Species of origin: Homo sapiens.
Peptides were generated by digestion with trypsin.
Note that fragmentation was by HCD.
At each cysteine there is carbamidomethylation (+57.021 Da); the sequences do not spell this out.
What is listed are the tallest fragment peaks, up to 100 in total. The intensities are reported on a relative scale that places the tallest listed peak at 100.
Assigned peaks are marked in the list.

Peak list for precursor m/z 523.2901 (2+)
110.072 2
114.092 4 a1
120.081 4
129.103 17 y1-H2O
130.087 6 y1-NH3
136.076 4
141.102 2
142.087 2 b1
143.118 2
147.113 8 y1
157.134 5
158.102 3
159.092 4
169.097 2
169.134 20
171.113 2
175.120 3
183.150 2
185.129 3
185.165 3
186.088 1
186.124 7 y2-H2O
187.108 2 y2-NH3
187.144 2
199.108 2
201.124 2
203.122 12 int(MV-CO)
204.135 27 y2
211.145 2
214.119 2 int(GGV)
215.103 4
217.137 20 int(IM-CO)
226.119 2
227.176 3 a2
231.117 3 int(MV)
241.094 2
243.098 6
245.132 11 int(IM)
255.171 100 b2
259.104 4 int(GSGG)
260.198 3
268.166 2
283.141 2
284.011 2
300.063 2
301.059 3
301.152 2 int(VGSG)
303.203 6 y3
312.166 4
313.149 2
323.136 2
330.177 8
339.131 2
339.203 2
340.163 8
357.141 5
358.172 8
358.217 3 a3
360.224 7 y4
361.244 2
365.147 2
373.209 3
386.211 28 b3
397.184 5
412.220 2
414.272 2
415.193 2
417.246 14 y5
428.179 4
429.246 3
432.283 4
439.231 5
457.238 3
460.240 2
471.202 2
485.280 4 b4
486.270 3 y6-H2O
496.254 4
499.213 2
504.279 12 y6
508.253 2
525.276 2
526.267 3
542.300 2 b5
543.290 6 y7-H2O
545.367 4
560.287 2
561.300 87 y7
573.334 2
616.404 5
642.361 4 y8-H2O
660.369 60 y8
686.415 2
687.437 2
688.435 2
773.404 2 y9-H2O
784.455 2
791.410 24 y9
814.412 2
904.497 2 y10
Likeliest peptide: (+42.01)-VIMVGSGGVGK
Match probability: 99%
Mods: acetylation on the N-terminus; Monoisotopic mass: 1044.5638 Da; Bond coverage: 10 of 10; Measured neutral mass: 1044.566 Da; Stretches of unproven order: none